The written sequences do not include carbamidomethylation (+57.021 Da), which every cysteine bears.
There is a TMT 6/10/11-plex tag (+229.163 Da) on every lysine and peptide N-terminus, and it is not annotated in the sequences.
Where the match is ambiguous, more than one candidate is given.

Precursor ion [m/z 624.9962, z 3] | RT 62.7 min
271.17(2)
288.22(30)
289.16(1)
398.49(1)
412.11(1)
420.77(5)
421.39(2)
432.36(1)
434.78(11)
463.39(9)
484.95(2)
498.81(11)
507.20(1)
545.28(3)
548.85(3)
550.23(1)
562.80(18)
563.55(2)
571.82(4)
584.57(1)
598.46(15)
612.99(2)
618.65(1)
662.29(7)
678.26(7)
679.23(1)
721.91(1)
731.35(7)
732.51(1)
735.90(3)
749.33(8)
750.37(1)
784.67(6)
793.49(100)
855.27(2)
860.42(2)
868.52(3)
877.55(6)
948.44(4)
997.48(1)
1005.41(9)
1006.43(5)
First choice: AMLWHGAQAGAFDLR
Posterior probability: 99%
Also possible: -
Molecular formula: C82[13C]4H130N23[15N]O21S
Bonds covered: 10 of 14
Source protein: Delta-aminolevulinic acid dehydratase (Alad, P10518)
Residues: 283-297
Measured neutral mass: 1871.967 Da
Labelled peaks:
y2 288.22
y6 678.26
y7 749.33
y8 877.55
y9 948.44
y10 1005.41
y11^2 571.82
b3 545.28
b4 731.35
b5 868.52
b5^2 434.78
b6^2 463.39
b7^2 498.81
b9^2 598.46
b11^2 662.29
b12^2 735.90
b13^2 793.49
y8-NH3 860.42
b8^2 or y11-H2O^2 562.80
y6+i 679.23
b4+i 732.51
y7+i 750.37
y10+i 1006.43

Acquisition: The study covers Homo sapiens and Mus musculus. The sample: material: sorted blood reticulocytes; method: TMT multiplexed, SPS-MS3 with FAIMS; fraction: BPRP fraction 06. Proteins were proteolysed with trypsin. Fragmentation method: CID. Expect fragment mass errors of up to 0.5 m/z.